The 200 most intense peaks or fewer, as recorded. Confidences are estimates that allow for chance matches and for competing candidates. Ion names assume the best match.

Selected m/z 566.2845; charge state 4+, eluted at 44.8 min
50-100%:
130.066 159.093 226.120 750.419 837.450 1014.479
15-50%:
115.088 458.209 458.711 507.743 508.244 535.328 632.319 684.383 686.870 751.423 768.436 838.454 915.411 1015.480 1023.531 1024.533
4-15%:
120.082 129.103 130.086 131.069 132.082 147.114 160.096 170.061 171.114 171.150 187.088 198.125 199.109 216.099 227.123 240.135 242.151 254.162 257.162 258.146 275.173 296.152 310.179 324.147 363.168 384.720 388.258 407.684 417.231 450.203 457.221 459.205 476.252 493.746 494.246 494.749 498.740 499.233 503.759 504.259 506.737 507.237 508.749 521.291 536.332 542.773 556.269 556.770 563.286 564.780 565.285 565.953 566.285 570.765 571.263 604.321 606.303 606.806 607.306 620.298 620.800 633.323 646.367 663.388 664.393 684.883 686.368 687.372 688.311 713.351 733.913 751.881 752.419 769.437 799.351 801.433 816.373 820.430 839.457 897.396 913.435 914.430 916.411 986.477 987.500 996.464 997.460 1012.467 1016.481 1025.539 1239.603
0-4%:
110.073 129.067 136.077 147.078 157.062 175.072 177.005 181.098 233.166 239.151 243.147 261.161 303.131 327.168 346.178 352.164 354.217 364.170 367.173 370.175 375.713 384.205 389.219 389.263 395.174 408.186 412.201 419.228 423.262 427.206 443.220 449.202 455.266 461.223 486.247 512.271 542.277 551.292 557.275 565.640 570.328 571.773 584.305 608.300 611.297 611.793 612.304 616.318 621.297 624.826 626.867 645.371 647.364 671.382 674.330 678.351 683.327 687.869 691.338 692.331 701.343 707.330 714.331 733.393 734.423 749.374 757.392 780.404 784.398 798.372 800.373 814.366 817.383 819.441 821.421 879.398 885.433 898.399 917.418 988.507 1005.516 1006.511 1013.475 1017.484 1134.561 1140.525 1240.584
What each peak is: {"147.11": "y1 +K", "275.17": "y2 +Q", "388.26": "y3 +L", "535.33": "y4 +F", "663.39": "y5 +Q", "750.42": "y6 +S", "375.71": "y6++", "837.45": "y7 +S", "419.23": "y7++", "1023.53": "y8 +W", "512.27": "y8++", "624.83": "y10++ +PQ", "199.11": "b2 +TP", "327.17": "b3 +Q", "455.27": "b4 +K", "584.31": "b5 +E", "713.35": "b6 +E", "915.41": "b8 +SD", "458.21": "b8++", "1014.48": "b9 +V", "507.74": "b9++", "556.27": "b10++ +P", "1239.60": "b11 +Q", "620.30": "b11++", "129.10": "y1-H2O", "130.09": "y1-NH3", "257.16": "y2-H2O", "258.15": "y2-NH3", "733.39": "y6-NH3", "819.44": "y7-H2O", "820.43": "y7-NH3", "1005.52": "y8-H2O", "503.76": "y8-NH3++", "1134.56": "y9-NH3", "616.32": "y10-NH3++", "181.10": "b2-H2O", "897.40": "b8-H2O", "449.20": "b8-H2O++", "996.46": "b9-H2O", "498.74": "b9-H2O++", "499.23": "b9-NH3++", "611.30": "b11-H2O++", "171.11": "a2", "566.29": "precursor++++", "147.08": "internal-SS-CO", "157.06": "internal-SS-H2O", "175.07": "internal-SS", "198.13": "internal-PQ-CO", "216.10": "internal-SQ", "226.12": "internal-PQ", "233.17": "internal-FL-CO", "242.15": "internal-LQ", "261.16": "internal-FL", "303.13": "internal-SSQ", "354.22": "internal-PQK", "363.17": "internal-SQF", "389.22": "internal-QFL", "412.20": "internal-PQW", "450.20": "internal-SSQF", "476.25": "internal-SQFL", "612.30": "internal-PQKEE", "120.08": "immonium F", "159.09": "immonium W", "160.10": "immonium W iso1", "227.12": "internal-PQ iso1", "364.17": "internal-SQF iso1", "389.26": "y3 iso1", "458.71": "b8++ iso1", "508.24": "b9++ iso1", "508.75": "b9++ iso2", "536.33": "y4 iso1", "556.77": "b10++ iso1", "557.28": "b10++ iso2", "620.80": "b11++ iso1", "621.30": "b11++ iso2", "664.39": "y5 iso1", "751.42": "y6 iso1", "838.45": "y7 iso1", "839.46": "y7 iso2", "898.40": "b8-H2O iso1", "916.41": "b8 iso1", "917.42": "b8 iso2", "997.46": "b9-H2O iso1", "1006.51": "y8-H2O iso1", "1015.48": "b9 iso1", "1016.48": "b9 iso2", "1017.48": "b9 iso3", "1024.53": "y8 iso1", "1025.54": "y8 iso2"}
Top candidate: TPQKEESDVPQWSSQFLQK
P(correct): 0.99
Mods: none | Elemental formula: C100H152N26O34 | Calculated monoisotopic mass: 2261.0964 Da | Share of listed intensity explained: 62% | Precursor neutral mass: 2261.109 Da | Residues whose order the peaks leave open: T1-P2, S7-D8

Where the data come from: The sample material stems from Homo sapiens. The peptides result from digestion with trypsin. MS/MS fragmentation: HCD.